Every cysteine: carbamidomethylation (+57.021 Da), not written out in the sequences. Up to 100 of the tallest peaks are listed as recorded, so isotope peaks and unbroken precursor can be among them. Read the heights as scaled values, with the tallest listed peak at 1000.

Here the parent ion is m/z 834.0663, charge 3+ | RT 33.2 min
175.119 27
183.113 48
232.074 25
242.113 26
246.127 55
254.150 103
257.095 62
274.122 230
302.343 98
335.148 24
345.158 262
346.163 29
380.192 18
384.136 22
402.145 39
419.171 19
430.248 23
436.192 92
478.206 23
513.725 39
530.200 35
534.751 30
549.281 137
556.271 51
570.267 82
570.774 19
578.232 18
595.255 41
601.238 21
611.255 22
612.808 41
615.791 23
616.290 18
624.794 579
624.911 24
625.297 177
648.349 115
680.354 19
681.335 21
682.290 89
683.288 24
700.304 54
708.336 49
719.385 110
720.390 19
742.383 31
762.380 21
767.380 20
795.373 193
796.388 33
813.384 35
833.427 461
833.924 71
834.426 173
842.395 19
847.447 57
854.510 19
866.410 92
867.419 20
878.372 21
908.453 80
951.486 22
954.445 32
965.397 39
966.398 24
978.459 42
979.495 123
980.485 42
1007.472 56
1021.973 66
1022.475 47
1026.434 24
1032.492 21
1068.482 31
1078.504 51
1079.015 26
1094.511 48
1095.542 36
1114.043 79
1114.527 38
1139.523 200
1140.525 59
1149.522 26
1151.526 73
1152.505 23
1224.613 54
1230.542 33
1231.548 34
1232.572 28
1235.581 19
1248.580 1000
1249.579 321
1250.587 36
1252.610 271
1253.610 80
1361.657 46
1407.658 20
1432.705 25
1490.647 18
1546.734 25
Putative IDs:
* LCALSGGSAHNAIPGSCQAVITCR: almost certain
Formula: C101H170N34O34S3
Bond coverage: 19 of 23
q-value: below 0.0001
Measured neutral mass: 2499.177 Da
Residues whose order the peaks leave open: L1-C2, G6-A9
Labelled peaks:
  175.119 y1+
  335.148 y2+
  436.192 y3+
  549.281 y4+
  648.349 y5+
  719.385 y6+
  847.447 y7+
  1007.472 y8+
  1094.511 y9+
  1151.526 y10+
  1248.580 y11+
  624.794 y11++
  1361.657 y12+
  681.335 y12++
  1432.705 y13+
  1546.734 y14+
  842.395 y15++
  978.459 y19++
  1021.973 y20++
  1078.504 y21++
  1114.043 y22++
  274.122 b2+
  345.158 b3+
  954.445 b10+
  1068.482 b11+
  534.751 b11++
  1139.523 b12+
  570.267 b12++
  1252.610 b13+
  419.171 y3-NH3+
  1231.548 y11-NH3+
  615.791 y11-H2O++
  708.336 y13-NH3++
  1235.581 b13-NH3+
  246.127 a2+
  1224.613 a13+
  1250.587 parent++
  232.074 internal CA
  242.113 internal PGS
  402.145 internal PGSC
  530.200 internal PGSCQ
  601.238 internal PGSCQA
  346.163 b3+ isotope
  570.774 b12++ isotope
  616.290 y11-H2O++ isotope
  625.297 y11++ isotope
  720.390 y6+ isotope
  1022.475 y20++ isotope
  1079.015 y21++ isotope
  1140.525 b12+ isotope
  1249.579 y11+ isotope
  1253.610 b13+ isotope

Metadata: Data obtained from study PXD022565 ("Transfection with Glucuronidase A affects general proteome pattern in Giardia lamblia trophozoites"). Sample: Giardia duodenalis assemblage B. Conditions of this sample: strain: WBC6; material: trophozoites; genotype: wild type (untransfected); medium: modified TYI-S-33. Digest: trypsin. Which instrument and fragmentation? Q Exactive HF and HCD.